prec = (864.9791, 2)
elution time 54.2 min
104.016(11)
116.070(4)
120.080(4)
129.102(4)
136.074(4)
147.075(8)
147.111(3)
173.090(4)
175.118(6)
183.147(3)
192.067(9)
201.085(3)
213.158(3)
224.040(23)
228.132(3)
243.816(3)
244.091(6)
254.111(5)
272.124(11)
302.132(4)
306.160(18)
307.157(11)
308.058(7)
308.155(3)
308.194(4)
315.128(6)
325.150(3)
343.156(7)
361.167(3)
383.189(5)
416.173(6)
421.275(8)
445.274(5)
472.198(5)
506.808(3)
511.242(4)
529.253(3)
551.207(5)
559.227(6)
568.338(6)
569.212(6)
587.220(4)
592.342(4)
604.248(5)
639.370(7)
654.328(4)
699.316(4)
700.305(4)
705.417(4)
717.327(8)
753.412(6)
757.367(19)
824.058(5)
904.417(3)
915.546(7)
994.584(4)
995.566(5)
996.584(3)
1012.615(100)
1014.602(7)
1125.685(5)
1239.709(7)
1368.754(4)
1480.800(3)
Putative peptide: STTAENIPPLLFANLK (good, 90%)
Modified residues: none | Calculated mass: 1727.9458 Da | Precursor mass error: -1.2 ppm | Matched intensity: 52% | Precursor neutral mass: 1727.944 Da
Matched peaks: {"imm(F)": 120.080, "y(1)-H2O+": 129.102, "y(1)+": 147.111, "b(3)-H2O+": 272.124, "internal TAE": 302.132, "internal IPP": 308.194, "internal AEN": 315.128, "b(4)-H2O+": 343.156, "b(4)+": 361.167, "internal TAEN": 416.173, "internal IPPL": 421.275, "y(4)+": 445.274, "b(5)-H2O+": 472.198, "y(9)++": 506.808, "internal PPLLF": 568.338, "b(6)-NH3+": 587.220, "y(5)+": 592.342, "b(6)+": 604.248, "b(7)-H2O+": 699.316, "b(7)-NH3+": 700.305, "y(6)+": 705.417, "b(7)+": 717.327, "y(8)+": 915.546, "y(9)-NH3+": 995.566, "y(9)+": 1012.615, "y(10)+": 1125.685, "y(11)+": 1239.709, "y(12)+": 1368.754}

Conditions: Protease: trypsin. Instrument used: Q Exactive HF.